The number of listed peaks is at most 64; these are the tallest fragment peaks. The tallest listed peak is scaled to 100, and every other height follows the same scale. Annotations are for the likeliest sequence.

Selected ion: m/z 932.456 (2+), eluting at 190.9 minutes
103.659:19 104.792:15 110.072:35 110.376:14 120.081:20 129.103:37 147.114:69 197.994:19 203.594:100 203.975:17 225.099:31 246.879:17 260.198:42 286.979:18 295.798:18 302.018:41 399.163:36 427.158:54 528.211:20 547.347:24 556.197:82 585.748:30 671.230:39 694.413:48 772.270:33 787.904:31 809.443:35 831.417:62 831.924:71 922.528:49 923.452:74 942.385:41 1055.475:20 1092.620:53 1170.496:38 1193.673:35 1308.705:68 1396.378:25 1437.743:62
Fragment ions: 147.11 = y1 +K, 260.20 = y2 +L, 547.35 = y5 +SSL, 694.41 = y6 +F, 809.44 = y7 +D, 922.53 = y8 +L, 1092.62 = y10 +GI, 1193.67 = y11 +T, 1308.71 = y12 +D, 1437.74 = y13 +E, 787.90 = y14²⁺ +H, 831.42 = y15²⁺ +S, 427.16 = b4, 556.20 = b5 +E, 671.23 = b6 +D, 772.27 = b7 +T, 942.39 = b9 +GI, 1055.48 = b10 +L, 1170.50 = b11 +D, 585.75 = b11²⁺, 129.10 = y1-H2O, 399.16 = a4, 923.45 = parent-H2O²⁺, 225.10 = internal SH, 110.07 = H immonium, 120.08 = F immonium, 831.92 = y15²⁺ 13C
Best match: SDSHEDTGILDFSSLLK
Assignment confidence: confident, 99%
PTMs: none | Formula: C80H126N20O31 | Share of listed intensity explained: 79% | Bonds covered: 12 of 16 | Species: Homo sapiens | Measured neutral mass: 1862.897 Da | Order not fixed by the main ion series: S1-D2, G8-I9, S13-L15

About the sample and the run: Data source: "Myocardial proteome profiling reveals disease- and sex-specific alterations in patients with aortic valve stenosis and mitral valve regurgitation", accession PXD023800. The analysed material came from Homo sapiens. Sample conditions: run type: pooled QC; method: Q Exactive HF-X, label-free data-dependent acquisition, unfractionated. The proteins underwent trypsin digestion. MS2 fragmentation method: HCD.